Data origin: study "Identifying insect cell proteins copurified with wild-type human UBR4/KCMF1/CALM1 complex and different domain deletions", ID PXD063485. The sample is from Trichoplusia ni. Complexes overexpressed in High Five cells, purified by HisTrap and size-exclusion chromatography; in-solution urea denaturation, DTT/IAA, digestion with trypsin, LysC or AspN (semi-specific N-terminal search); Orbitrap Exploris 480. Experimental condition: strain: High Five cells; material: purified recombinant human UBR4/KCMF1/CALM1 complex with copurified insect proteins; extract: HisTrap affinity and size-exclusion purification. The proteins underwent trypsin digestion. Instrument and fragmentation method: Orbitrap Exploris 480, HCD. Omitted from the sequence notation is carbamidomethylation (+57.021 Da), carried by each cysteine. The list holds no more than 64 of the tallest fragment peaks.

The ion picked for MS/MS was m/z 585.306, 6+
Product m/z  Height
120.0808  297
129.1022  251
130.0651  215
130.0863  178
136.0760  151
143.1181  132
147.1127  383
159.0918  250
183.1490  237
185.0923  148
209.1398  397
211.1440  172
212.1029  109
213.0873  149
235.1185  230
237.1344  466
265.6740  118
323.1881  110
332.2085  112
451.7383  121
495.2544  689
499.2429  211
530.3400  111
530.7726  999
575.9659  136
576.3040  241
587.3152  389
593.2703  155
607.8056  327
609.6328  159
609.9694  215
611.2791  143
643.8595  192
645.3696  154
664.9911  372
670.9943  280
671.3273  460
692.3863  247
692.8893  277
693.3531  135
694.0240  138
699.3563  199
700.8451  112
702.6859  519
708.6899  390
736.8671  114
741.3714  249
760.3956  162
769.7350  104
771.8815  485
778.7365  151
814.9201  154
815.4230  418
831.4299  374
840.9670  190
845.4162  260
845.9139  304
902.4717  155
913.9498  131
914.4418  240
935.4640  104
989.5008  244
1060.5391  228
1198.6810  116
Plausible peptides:
1. HVLEGHDRGVNWAAFHPSLPLIASAADDRQVK (firm)
Molecular formula: C156H240N48O45 | Theoretical neutral mass: 3505.7967 Da | Explained intensity: 71% | Bond coverage: 18 of 31 | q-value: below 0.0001 | Precursor neutral mass: 3505.792 Da | Residues whose order the peaks leave open: H1-V2, L3-N11, P17-S18, R29-V31
Fragment assignments: y(1) at 147.1127; y(4) at 530.3400; y(4)^2 at 265.6740; y(5) at 645.3696; y(5)^2 at 323.1881; y(6) at 760.3956; y(7) at 831.4299; y(8) at 902.4717; y(8)^2 at 451.7383; y(9) at 989.5008; y(9)^2 at 495.2544; y(10) at 1060.5391; y(10)^2 at 530.7726; y(11)^2 at 587.3152; y(12)^2 at 643.8595; y(13)^2 at 692.3863; y(16)^2 at 840.9670; b(2) at 237.1344; b(11)^2 at 607.8056; b(12)^2 at 700.8451; b(14)^2 at 771.8815; b(15)^2 at 845.4162; b(16)^2 at 913.9498; b(16)^3 at 609.6328; b(18)^3 at 670.9943; b(19)^3 at 708.6899; b(21)^3 at 778.7365; y(1)-H2O at 129.1022; y(1)-NH3 at 130.0863; b(3)-H2O at 332.2085; a(2) at 209.1398; int. LP-CO at 183.1490; int. PS at 185.0923; int. LP at 211.1440; int. HP at 235.1185; F immonium at 120.0808; W immonium at 159.0918; b(16)^3 iso1 at 609.9694; b(18)^3 iso1 at 671.3273; y(13)^2 iso1 at 692.8893; b(15)^2 iso1 at 845.9139